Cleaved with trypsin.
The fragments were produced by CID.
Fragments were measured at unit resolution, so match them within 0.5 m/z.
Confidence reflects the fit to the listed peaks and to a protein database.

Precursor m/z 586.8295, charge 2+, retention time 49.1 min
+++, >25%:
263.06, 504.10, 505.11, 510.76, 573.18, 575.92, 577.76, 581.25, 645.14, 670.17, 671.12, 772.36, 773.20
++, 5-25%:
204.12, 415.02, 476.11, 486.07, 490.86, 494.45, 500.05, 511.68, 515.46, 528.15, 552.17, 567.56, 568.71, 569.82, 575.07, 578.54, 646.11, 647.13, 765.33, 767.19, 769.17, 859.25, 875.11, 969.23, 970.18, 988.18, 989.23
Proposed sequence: IAEDVSQLIGK, high
Mods: none; Monoisotopic mass: 1171.6449 Da; Backbone bonds with an ion: 4 of 10; Measured neutral mass: 1171.644 Da; Residues the ladder does not order: I1-A2, D4-V5, S6-I9, G10-K11
Explained peaks: 577.76 -> p-H2O^2+, 645.14 -> y6, 969.23 -> b9, 528.15 -> b5, 859.25 -> y8, 204.12 -> y2, 988.18 -> y9, 970.18 -> b9 13C, 989.23 -> y9 13C